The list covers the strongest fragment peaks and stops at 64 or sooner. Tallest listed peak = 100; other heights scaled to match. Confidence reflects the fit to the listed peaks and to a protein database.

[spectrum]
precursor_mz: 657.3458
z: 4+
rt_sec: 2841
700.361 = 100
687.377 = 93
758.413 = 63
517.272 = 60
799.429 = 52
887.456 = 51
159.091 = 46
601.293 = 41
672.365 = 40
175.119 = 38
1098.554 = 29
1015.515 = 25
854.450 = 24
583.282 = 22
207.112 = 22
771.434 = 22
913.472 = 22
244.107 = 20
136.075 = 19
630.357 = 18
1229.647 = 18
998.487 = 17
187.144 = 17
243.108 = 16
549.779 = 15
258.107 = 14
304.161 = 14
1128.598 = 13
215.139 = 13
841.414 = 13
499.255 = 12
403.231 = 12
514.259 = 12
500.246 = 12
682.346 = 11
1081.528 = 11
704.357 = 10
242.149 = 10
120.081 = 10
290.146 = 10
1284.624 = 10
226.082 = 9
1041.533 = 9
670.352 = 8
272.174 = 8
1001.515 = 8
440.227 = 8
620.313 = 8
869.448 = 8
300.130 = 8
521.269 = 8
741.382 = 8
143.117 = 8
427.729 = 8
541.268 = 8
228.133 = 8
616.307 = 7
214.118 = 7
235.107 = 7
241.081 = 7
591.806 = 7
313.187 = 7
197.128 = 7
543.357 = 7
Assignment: RVEESVVNQGWITLQEAGINLDR
Confidence: near certain, 99%
Modified residues: none | Formula: C113H184N34O38 | Calculated mass: 2625.3511 Da | Error: +1.1 ppm | Bond coverage: 19 of 22 | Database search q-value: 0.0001 | Species: Escherichia coli
Matched peaks: 120.081: b2-NH3²⁺ | 159.091: immonium W | 175.119: y1 | 187.144: int(IT-CO) | 197.128: int(IT-H2O) | 214.118: int(VN) | 215.139: int(IT) | 228.133: int(IN) | 242.149: int(LQ) | 243.108: int(NQ) | 244.107: int(GW) | 258.107: int(QE) | 290.146: y2 | 300.130: int(NQG) | 313.187: int(VVN) | 403.231: y3 | 500.246: y4-NH3 | 514.259: b4 | 517.272: y4 | 521.269: b9²⁺ | 541.268: b10-NH3²⁺ | 549.779: b10²⁺ | 583.282: b5-H2O | 601.293: b5 | 630.357: y5 | 670.352: y6-NH3 | 672.365: a6 | 682.346: b6-H2O | 687.377: y6 | 700.361: b6 | 741.382: y7-NH3 | 758.413: y7 | 771.434: a7 | 799.429: b7 | 869.448: y8-H2O | 887.456: y8 | 913.472: b8 | 998.487: y9-NH3 | 1015.515: y9 | 1041.533: b9 | 1081.528: b10-NH3 | 1098.554: b10 | 1128.598: y10 | 1229.647: y11 | 1284.624: b11

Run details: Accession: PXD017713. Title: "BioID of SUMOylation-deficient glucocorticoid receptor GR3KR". Sample organism: Homo sapiens. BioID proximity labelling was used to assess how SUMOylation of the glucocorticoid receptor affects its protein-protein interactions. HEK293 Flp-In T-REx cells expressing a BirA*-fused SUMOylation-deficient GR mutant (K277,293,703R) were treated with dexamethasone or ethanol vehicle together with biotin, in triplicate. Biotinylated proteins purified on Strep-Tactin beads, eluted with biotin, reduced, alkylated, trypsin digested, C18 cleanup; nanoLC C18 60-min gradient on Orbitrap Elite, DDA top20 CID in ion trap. Experimental condition: strain: Flp-In 293 T-REx; material: cells; genotype: BirA*-GR3KR SUMOylation-deficient glucocorticoid receptor (K277,293,703R), tetracycline-inducible; treatment: dexamethasone; time: 6 h; extract: Strep-Tactin biotin pull-down. The peptides result from digestion with trypsin. MS2 spectra: HCD, acquired on LTQ Orbitrap Elite.